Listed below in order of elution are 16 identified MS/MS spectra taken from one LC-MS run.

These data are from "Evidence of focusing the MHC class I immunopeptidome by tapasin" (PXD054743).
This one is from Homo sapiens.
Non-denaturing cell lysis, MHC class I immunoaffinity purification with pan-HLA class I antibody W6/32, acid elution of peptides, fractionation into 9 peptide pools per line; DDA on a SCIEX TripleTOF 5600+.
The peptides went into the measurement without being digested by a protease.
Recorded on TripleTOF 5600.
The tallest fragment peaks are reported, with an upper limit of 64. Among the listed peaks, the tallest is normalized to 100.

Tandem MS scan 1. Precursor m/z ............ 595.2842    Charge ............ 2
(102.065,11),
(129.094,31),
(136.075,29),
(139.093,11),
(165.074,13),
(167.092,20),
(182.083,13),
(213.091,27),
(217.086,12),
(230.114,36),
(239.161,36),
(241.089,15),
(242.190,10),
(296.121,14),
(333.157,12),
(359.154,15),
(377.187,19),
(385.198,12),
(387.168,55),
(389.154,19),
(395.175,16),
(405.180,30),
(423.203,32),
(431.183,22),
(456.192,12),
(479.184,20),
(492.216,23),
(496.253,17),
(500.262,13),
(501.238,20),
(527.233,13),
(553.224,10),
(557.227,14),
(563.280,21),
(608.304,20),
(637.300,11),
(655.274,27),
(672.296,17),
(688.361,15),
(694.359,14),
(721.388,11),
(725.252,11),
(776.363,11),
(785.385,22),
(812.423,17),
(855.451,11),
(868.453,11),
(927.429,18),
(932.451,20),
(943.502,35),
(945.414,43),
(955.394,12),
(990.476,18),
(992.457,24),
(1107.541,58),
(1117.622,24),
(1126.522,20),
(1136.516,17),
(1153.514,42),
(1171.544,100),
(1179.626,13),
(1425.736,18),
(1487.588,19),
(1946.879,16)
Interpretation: QEFIKM(ox)TNY (confidence 0.99)
Error: +4.5 ppm | Matched intensity: 29% | From protein: Annexin A6 (ANXA6, P08133) | Location: 564-572 | Observed mass: 1188.554 Da
Assigned peaks:
immonium Y 136.075
y1 182.083
a2 230.114
y2 296.121
a3 377.187
b3-H2O 387.168
b3 405.180
b4-NH3 501.238
parent-CH4SO 2+ 563.280
y5-CH4SO 608.304
y5-NH3 655.274
y5 672.296
y6-CH4SO 721.388
b6-NH3 776.363
y6 785.385
y7-CH4SO 868.453
y7 932.451
b8-H2O 990.476

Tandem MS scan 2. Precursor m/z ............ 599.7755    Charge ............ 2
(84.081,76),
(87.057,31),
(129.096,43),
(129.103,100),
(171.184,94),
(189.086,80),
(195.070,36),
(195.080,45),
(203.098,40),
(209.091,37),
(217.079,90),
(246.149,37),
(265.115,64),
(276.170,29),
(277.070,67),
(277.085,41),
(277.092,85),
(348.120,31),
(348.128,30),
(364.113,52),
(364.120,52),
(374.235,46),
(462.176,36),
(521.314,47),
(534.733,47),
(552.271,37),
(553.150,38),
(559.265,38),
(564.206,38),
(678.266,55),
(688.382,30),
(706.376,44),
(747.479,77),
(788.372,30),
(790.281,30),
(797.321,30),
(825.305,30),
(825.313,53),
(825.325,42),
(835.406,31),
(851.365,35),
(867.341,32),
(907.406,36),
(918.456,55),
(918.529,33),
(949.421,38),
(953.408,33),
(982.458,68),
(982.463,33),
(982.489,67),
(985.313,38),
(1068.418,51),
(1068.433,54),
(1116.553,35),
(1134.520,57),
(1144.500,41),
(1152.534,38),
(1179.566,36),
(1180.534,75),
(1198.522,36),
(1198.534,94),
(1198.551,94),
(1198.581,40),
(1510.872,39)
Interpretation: SEM(ox)EANFKNL (confidence 0.99)
Error: +2.4 ppm | Matched intensity: 23% | From protein: Acidic fibroblast growth factor intracellular-binding protein (FIBP, O43427) | Location: 273-282 | Observed mass: 1197.536 Da
Assigned peaks:
immonium K-NH3 84.081
a2 189.086
b2 217.079
y2 246.149
b3 364.120
y3 374.235
y4 521.314
b5 564.206
y6 706.376
b7 825.305
b8 953.408
y8 982.463
parent 1198.534

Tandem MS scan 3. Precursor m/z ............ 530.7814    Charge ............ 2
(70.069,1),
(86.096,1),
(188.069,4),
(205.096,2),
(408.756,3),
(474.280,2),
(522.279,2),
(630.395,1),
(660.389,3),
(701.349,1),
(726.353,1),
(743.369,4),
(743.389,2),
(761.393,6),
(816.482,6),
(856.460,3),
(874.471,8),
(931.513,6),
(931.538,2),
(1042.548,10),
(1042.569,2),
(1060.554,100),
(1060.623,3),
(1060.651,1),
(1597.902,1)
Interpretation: EDRSVRIW (confidence 0.90)
Error: +2.0 ppm | Matched intensity: 72% | From protein: tRNA (34-2'-O)-methyltransferase regulator WDR6 (WDR6, Q9NNW5) | Location: 229-236 | Observed mass: 1059.548 Da
Assigned peaks:
immonium L/I 86.096
y1 205.096
y3 474.280
y5 660.389
b6-NH3 726.353
b6 743.389
y6 816.482
b7 856.460
y7 931.513
parent 1060.554

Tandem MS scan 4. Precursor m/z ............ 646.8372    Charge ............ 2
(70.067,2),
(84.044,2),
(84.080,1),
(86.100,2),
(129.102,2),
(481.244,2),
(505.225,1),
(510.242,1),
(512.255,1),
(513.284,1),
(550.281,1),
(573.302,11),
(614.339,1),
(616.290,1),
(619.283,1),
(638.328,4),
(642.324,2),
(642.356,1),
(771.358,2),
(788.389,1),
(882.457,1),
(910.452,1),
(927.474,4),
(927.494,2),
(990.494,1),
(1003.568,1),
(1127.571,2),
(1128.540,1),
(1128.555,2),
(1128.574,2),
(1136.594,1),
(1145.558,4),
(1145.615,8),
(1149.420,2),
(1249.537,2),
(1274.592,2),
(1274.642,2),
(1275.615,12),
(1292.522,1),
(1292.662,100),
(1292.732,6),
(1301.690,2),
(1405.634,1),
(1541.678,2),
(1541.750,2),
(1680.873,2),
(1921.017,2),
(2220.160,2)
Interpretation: REQVEERLSF (confidence 0.90)
Error: +6.0 ppm | Matched intensity: 58% | From protein: Nucleolar protein 56 (NOP56, O00567) | Location: 398-407 | Observed mass: 1291.660 Da
Assigned peaks:
immonium E-H2O 84.044
b8-NH3 2+ 512.255
b4 513.284
parent-NH3 2+ 638.328
b5 642.324
b6 771.358
b7-NH3 910.452
b7 927.474
y8-NH3 990.494
b9 1127.571
b9 M+1 1128.574
parent 1292.662

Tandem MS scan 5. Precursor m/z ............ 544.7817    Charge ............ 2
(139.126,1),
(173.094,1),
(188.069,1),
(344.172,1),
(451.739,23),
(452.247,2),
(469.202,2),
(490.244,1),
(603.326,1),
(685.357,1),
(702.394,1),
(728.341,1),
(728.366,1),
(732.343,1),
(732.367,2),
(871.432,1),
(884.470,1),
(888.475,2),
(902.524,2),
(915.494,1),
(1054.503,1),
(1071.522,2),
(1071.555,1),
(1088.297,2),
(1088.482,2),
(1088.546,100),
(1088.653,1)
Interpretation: AERELERW (confidence 0.90)
Error: +7.1 ppm | Matched intensity: 9% | From protein: Plectin (PLEC, Q15149) | Location: 1764-1771 | Observed mass: 1087.549 Da
Assigned peaks:
a2 173.094
y2-NH3 344.172
b4-NH3 469.202
y3 490.244
y4 603.326
b6 728.366
y5 732.367
y6-NH3 871.432
b7 884.470
y6 888.475

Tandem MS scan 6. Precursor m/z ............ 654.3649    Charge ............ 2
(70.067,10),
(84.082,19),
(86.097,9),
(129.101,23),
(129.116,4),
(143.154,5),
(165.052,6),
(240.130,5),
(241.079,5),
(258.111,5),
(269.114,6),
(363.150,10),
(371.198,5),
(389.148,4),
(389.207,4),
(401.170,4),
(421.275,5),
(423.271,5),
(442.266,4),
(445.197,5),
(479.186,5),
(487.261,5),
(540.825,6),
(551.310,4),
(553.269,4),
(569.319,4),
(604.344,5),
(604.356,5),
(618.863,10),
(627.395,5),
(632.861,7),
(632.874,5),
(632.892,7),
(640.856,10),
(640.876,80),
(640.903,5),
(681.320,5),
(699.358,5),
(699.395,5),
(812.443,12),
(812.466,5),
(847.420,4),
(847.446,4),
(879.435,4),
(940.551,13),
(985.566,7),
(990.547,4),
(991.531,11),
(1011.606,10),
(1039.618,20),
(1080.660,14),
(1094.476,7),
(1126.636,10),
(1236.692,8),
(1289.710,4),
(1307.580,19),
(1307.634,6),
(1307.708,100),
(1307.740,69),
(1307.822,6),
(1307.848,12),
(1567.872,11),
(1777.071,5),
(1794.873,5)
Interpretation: KEQLAELKVSY (confidence 0.90)
Error: +1.5 ppm | Matched intensity: 29% | From protein: Zinc fingers and homeoboxes protein 1 (ZHX1, Q9UKY1) | Location: 473-483 | Observed mass: 1306.715 Da
Assigned peaks:
immonium K-NH3 84.082
immonium L/I 86.097
b2-H2O 240.130
y2 269.114
b6 699.358
b7 812.443
b8 940.551
b9 1039.618
b10 1126.636
parent 1307.708

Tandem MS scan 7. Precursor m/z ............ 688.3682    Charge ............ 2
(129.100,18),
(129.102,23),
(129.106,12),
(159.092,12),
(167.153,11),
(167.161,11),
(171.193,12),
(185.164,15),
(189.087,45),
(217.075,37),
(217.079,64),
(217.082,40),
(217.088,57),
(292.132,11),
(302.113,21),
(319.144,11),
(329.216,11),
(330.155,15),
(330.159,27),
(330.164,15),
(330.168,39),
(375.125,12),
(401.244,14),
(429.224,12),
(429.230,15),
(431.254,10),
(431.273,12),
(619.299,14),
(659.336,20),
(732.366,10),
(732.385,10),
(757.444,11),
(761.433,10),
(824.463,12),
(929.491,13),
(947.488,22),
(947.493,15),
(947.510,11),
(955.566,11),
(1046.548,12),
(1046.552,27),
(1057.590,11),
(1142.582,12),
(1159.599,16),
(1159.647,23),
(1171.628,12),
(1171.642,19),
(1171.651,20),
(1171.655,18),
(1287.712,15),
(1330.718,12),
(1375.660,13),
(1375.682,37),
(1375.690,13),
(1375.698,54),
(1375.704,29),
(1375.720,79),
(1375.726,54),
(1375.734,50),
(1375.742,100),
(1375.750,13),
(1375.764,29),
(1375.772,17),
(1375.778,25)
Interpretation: SELVSKIGDKNW (confidence 0.99)
Error: +5.5 ppm | Matched intensity: 26% | From protein: Cytoskeleton-associated protein 5 (CKAP5, Q14008) | Location: 863-874 | Observed mass: 1374.722 Da
Assigned peaks:
immonium W 159.092
a2 189.087
b2 217.082
y2-NH3 302.113
y2 319.144
b3 330.164
y3-H2O 429.224
b4 429.230
y6 732.366
b7 757.444
b9 929.491
y8 947.493
y9 1046.552
b10 1057.590
y10 1159.647
b11 1171.628
parent 1375.720

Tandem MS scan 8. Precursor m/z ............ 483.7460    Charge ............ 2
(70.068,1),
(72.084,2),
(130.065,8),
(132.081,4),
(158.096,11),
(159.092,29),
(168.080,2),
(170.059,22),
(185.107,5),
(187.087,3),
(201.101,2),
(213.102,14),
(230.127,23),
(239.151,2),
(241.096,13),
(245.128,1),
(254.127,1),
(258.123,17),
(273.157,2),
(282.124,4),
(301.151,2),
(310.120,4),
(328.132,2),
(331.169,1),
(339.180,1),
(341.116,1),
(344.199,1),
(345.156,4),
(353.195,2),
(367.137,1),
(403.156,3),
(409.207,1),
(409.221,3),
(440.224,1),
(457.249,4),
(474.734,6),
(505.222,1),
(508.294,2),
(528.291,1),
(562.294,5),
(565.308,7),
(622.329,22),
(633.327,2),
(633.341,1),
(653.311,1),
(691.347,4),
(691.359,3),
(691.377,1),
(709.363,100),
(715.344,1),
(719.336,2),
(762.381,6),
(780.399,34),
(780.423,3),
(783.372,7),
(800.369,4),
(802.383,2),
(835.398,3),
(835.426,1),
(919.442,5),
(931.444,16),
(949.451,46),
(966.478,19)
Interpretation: WASGGVRSF (confidence 0.99)
Error: +5.7 ppm | Matched intensity: 55% | From protein: Peroxiredoxin-5, mitochondrial (PRDX5, P30044) | Location: 38-46 | Observed mass: 965.477 Da
Assigned peaks:
immonium W 159.092
a2 230.127
b2 258.123
int(SGGV) 301.151
b3 345.156
y3 409.221
parent-H2O 2+ 474.734
y4 508.294
y5 565.308
y6 622.329
y7-H2O 691.347
y7 709.363
y8-H2O 762.381
y8 780.399
parent 966.478

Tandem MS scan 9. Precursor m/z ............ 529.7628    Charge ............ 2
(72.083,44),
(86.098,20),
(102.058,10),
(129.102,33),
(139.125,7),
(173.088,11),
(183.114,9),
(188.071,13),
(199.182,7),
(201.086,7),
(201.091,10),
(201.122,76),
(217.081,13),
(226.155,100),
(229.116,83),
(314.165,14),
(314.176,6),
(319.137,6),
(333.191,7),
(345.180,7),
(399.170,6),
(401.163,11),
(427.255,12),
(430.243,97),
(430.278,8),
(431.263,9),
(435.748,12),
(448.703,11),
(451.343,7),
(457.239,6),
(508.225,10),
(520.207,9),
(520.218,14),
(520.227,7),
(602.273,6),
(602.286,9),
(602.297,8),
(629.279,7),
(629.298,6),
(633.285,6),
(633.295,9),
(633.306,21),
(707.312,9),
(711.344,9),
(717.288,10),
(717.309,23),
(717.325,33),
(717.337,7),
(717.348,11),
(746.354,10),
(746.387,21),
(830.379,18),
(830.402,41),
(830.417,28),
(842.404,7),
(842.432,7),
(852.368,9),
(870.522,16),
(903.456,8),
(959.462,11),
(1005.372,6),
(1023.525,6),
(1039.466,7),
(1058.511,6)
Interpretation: VEIDGDPKW (confidence 0.99)
Error: +2.9 ppm | Matched intensity: 40% | From protein: Zinc finger protein ZFAT (ZFAT, Q9P243) | Location: 1069-1077 | Observed mass: 1057.511 Da
Assigned peaks:
immonium V 72.083
immonium L/I 86.098
a2 201.122
b2 229.116
y2 333.191
y3 430.243
y5 602.297
b6 629.279
y6 717.325
y7 830.402
y8 959.462
parent 1058.511

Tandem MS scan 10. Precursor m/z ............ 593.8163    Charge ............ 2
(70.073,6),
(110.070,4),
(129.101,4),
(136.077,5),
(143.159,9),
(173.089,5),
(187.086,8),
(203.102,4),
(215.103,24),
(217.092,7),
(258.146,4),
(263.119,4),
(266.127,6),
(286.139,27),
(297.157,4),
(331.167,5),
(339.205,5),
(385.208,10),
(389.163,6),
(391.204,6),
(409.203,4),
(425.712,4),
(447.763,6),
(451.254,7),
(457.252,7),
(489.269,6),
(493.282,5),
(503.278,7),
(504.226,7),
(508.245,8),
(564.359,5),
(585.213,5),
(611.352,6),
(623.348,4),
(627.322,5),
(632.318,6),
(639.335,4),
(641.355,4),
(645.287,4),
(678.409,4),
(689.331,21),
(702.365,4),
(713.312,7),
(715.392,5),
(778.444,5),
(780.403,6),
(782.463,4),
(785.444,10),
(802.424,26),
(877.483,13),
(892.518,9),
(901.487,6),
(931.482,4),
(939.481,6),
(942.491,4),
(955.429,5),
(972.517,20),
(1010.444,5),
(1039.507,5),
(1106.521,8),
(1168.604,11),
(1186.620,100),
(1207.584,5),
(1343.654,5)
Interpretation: VDAVLGKGHQY (confidence 0.99)
Error: +3.2 ppm | Matched intensity: 52% | From protein: Nuclear pore complex protein Nup160 (NUP160, Q12769) | Location: 1358-1368 | Observed mass: 1185.618 Da
Assigned peaks:
immonium H 110.070
immonium Y 136.077
b2 215.103
a3 258.146
b3 286.139
b4 385.208
y8 2+ 451.254
b10 2+ 503.278
y4 504.226
y5 632.318
y6 689.331
y7 802.424
b9 877.483
y8 901.487
y9 972.517
parent 1186.620

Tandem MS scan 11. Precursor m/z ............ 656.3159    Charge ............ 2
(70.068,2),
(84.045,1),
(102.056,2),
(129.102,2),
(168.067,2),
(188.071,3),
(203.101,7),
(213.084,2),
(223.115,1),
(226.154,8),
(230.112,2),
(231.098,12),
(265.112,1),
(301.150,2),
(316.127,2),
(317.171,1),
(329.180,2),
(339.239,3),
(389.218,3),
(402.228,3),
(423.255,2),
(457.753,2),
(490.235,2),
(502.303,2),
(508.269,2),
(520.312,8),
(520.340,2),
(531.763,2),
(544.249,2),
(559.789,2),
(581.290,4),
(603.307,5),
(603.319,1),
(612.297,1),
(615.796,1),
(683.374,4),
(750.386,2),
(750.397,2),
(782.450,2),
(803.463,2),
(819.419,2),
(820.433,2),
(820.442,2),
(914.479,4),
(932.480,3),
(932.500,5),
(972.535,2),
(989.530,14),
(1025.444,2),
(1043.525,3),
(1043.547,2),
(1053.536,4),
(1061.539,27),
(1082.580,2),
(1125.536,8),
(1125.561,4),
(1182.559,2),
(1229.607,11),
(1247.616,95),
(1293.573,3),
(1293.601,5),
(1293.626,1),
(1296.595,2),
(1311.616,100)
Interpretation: EEM(ox)RFLREW (confidence 0.90)
Error: +7.2 ppm | Matched intensity: 7% | Observed mass: 1310.617 Da
Assigned peaks:
immonium E-H2O 84.045
a1 102.056
a2 231.098
y2-H2O 316.127
y3 490.235
y4 603.319
y5 750.386
b7-CH4SO 914.479
y8 1182.559

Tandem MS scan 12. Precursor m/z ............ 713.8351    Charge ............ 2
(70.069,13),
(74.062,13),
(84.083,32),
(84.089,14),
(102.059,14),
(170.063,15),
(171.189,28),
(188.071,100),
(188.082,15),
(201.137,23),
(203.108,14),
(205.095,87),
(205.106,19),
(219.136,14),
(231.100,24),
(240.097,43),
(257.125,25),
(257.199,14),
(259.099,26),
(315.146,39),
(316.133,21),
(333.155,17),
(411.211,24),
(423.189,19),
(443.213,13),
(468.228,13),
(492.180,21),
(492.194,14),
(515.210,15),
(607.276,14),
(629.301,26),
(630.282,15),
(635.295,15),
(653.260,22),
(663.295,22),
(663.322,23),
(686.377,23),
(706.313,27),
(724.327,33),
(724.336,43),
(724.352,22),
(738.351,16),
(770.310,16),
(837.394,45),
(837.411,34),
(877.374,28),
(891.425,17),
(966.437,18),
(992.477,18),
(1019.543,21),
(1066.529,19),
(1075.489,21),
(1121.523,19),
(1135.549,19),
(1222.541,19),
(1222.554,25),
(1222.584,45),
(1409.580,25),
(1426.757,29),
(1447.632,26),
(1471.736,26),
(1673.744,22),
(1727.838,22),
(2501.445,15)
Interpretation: TEAHVDAIEQQW (confidence 0.99)
Error: +2.2 ppm | Matched intensity: 24% | From protein: Ankyrin repeat and death domain-containing protein 1A (ANKDD1A, Q495B1) | Location: 438-449 | Observed mass: 1425.656 Da
Assigned peaks:
y1 205.095
b2 231.100
y2-H2O 315.146
y2-NH3 316.133
y2 333.155
y11 2+ 663.322
b7-H2O 706.313
b7 724.327
b8 837.411
b9 966.437
b11 1222.584

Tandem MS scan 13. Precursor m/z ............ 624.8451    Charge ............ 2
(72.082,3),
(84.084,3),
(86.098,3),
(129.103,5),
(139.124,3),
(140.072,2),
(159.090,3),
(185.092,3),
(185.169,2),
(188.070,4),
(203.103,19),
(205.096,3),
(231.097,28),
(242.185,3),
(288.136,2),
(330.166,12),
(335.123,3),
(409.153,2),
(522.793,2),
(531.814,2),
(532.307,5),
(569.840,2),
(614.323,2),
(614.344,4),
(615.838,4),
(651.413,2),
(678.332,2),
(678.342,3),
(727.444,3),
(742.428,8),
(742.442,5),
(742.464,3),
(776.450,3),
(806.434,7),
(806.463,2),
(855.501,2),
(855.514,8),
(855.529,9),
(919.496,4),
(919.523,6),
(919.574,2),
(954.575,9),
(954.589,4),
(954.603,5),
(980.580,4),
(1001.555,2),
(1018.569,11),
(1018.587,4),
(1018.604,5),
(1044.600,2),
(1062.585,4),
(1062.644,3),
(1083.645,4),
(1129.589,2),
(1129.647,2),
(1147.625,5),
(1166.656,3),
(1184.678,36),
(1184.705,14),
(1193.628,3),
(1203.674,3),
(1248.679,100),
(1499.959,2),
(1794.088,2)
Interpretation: TEVLKRLGM(ox)W (confidence 0.99)
Error: +4.8 ppm | Matched intensity: 54% | From protein: Methylenetetrahydrofolate reductase (NADPH) (MTHFR, P42898) | Location: 330-339 | Observed mass: 1247.676 Da
Assigned peaks:
immonium V 72.082
immonium L/I 86.098
immonium W 159.090
a2 203.103
y1 205.096
b2 231.097
y2-CH4SO 288.136
b3 330.166
y3 409.153
b9 2+ 522.793
y5-CH4SO 614.344
parent-H2O 2+ 615.838
y5 678.342
b6 727.444
y6 806.434
y7-CH4SO 855.514
y7 919.523
y8-CH4SO 954.589
y8-NH3 1001.555
y8 1018.587
y9 1147.625
parent 1248.679

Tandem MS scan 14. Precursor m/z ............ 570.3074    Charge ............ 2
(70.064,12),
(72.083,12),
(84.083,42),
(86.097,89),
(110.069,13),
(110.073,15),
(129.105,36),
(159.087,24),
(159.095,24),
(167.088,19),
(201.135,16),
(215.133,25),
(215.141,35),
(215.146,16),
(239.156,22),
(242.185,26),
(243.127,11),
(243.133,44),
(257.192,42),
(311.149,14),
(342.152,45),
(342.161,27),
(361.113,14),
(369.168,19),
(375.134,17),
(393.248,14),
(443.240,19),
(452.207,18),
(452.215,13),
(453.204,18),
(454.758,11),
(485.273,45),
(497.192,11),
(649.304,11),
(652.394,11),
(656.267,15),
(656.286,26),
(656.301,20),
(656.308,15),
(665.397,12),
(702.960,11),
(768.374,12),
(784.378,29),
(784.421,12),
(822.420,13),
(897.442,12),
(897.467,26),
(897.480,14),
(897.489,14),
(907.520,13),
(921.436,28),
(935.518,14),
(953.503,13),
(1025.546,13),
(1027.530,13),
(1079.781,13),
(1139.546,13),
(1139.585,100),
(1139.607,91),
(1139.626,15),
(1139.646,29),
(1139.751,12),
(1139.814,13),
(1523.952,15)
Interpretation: LELKWQHW (confidence 0.99)
Error: +6.9 ppm | Matched intensity: 24% | From protein: Nuclear pore complex protein Nup85 (NUP85, Q9BW27) | Location: 254-261 | Observed mass: 1138.600 Da
Assigned peaks:
immonium L/I 86.097
immonium H 110.073
a2 215.141
b2 243.133
y2 342.152
int(KWQ) 443.240
b5-H2O 652.394
y4 656.301
y5 784.378
y6 897.467
b7 935.518

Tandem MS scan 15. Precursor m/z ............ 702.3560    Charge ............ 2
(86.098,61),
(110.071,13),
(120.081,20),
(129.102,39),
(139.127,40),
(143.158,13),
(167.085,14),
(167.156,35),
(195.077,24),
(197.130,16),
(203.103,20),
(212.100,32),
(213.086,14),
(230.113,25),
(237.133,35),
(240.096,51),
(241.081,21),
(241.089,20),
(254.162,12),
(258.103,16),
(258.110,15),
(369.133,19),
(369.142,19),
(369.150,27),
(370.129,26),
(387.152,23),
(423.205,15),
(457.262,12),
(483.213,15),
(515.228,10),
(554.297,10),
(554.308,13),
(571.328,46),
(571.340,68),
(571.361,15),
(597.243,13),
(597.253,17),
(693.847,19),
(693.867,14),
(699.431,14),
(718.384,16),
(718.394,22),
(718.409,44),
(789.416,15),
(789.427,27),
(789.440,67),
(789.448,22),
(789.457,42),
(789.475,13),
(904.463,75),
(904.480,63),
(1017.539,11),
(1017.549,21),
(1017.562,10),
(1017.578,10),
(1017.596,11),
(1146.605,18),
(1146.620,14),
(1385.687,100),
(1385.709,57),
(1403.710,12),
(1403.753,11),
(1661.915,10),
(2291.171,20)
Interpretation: QEEIDAFPRLW (confidence 0.99)
Error: +6.6 ppm | Matched intensity: 39% | From protein: Large ribosomal subunit protein uL13m (MRPL13, Q9BYD1) | Location: 160-170 | Observed mass: 1402.697 Da
Assigned peaks:
immonium L/I 86.098
immonium F 120.081
a2 230.113
b2-H2O 240.096
b2-NH3 241.081
b2 258.110
b3-H2O 369.142
b3-NH3 370.129
b3 387.152
y3-NH3 457.262
b4-NH3 483.213
y4-NH3 554.308
y4 571.340
b5-H2O 597.253
parent-NH3 2+ 693.847
y5 718.409
y6 789.440
y7 904.463
y8 1017.549
y9 1146.605
parent 1403.710

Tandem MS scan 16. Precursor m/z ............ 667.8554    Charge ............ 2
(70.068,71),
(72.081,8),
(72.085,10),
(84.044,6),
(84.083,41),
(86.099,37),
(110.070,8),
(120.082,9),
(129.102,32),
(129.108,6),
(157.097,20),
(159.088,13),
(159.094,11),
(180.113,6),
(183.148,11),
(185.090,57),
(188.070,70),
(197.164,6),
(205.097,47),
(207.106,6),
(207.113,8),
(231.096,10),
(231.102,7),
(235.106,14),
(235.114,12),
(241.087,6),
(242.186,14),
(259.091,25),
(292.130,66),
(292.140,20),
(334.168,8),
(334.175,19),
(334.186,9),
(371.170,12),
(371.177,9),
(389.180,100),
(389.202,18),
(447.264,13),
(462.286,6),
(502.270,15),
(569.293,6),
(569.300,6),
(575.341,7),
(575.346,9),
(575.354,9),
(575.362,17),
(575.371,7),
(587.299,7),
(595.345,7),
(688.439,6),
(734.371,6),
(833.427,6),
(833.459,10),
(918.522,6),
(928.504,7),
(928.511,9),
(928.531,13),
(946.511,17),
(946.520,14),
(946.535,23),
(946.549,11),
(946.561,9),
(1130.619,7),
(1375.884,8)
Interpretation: EELKSFVLPSW (confidence 0.99)
Error: +3.3 ppm | Matched intensity: 51% | From protein: Deoxynucleotidyltransferase terminal-interacting protein 1 (DNTTIP1, Q9H147) | Location: 292-302 | Observed mass: 1333.696 Da
Assigned peaks:
immonium V 72.081
immonium E-H2O 84.044
immonium L/I 86.099
immonium F 120.082
int(PS-CO) 157.097
immonium W 159.094
int(PS) 185.090
y1 205.097
int(SF-CO) 207.113
a2 231.096
int(SF) 235.106
int(LK) 242.186
b2 259.091
y2 292.130
int(SFV) 334.175
y3-H2O 371.170
y3 389.180
y4 502.270
b5-H2O 569.293
b5 587.299
b6 734.371
b7 833.427
a8 918.522
b8-H2O 928.511
y8-NH3 946.511
b8 946.520
b10 1130.619